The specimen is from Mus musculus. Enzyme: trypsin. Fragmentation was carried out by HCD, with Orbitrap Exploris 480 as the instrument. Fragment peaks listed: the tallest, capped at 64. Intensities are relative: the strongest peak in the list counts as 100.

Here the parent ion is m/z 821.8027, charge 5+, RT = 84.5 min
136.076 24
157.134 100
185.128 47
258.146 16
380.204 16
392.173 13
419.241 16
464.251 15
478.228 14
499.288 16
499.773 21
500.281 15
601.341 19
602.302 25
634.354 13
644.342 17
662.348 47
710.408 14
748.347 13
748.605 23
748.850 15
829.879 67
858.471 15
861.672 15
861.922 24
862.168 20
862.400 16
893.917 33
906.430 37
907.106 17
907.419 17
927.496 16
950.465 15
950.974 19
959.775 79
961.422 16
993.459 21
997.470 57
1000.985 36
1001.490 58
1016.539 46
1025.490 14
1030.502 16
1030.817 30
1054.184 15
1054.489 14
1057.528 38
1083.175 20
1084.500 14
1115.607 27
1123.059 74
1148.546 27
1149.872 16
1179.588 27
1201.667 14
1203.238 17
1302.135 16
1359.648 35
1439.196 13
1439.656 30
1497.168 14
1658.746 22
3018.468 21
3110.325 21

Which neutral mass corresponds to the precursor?
M = (m/z − 1.00728) × 5 = 4103.977 Da.

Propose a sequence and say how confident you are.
{"ALSGGLYPVSAVLC(cam)DDEIMLTIKPGEHGSTYGGNPLGC(cam)R": 0.99}

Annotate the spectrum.
136.076 -> immonium Y, 157.134 -> a2, 185.128 -> b2, 258.146 -> internal LSG, 392.173 -> y3, 499.288 -> b6, 602.302 -> y5, 634.354 -> a7, 644.342 -> b7-H2O, 662.348 -> b7, 829.879 -> y16 2+, 858.471 -> b9, 893.917 -> y17 2+, 906.430 -> y25 3+, 927.496 -> b10-H2O, 950.465 -> y18 2+, 950.974 -> y18 2+ isotope, 959.775 -> y26 3+, 993.459 -> y9, 997.470 -> y27 3+, 1000.985 -> y19 2+, 1001.490 -> y19 2+ isotope, 1016.539 -> b11, 1030.502 -> y28 3+, 1054.184 -> y29 3+, 1057.528 -> y20 2+, 1083.175 -> y30 3+, 1115.607 -> b12, 1123.059 -> y21 2+, 1148.546 -> y32 3+, 1179.588 -> y22 2+, 1658.746 -> y16

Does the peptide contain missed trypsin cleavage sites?
No missed sites.